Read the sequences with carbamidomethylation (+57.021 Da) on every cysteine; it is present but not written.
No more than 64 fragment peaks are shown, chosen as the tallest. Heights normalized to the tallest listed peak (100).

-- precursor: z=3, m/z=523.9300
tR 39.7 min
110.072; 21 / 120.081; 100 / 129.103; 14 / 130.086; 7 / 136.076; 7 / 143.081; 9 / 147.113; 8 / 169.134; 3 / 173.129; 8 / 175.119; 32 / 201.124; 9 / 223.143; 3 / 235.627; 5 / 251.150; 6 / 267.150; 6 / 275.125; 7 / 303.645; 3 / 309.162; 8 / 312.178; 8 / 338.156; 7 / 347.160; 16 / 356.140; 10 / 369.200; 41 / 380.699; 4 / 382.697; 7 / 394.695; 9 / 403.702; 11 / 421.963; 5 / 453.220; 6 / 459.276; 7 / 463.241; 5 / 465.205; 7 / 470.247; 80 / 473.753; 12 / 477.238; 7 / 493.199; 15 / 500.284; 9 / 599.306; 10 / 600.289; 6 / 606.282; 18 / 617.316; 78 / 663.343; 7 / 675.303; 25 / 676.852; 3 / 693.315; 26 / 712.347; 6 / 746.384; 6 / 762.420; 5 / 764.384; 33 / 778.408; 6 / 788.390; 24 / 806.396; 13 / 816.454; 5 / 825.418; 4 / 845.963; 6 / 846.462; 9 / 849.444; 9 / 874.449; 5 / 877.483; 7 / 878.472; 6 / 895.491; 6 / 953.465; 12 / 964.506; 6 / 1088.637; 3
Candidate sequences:
- SMHHLSLFFTGHR (confidence 0.99)
PTMs: none
Calculated mass: 1568.7671 Da
Share of listed intensity explained: 80%
Organism: Homo sapiens
Order not shown by the fragments: S1-H3
Peak labels: 120.081: F immonium, 470.247: y4, 617.316: y5, 369.200: y3, 764.384: y6, 175.119: y1, 693.315: b6, 675.303: b6-H2O, 788.390: b7-H2O, 110.072: H immonium, 606.282: b5, 347.160: b6²⁺, 493.199: b4, 806.396: b7, 473.753: y8-H2O²⁺, 953.465: b8, 403.702: b7²⁺, 356.140: b3, 599.306: y5-H2O, 394.695: b7-H2O²⁺, 201.124: internal LS, 309.162: y5²⁺, 312.178: y2, 173.129: internal LS-CO, 465.205: a4, 275.125: internal HH, 338.156: b6-H2O²⁺, 477.238: b8²⁺, 382.697: y6²⁺, 251.150: internal HL, 964.506: y8, 453.220: y4-NH3, 778.408: a7, 600.289: y5-NH3, 235.627: y4²⁺, 303.645: b5²⁺

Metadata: The sample was taken from Homo sapiens. Note that fragmentation was by HCD.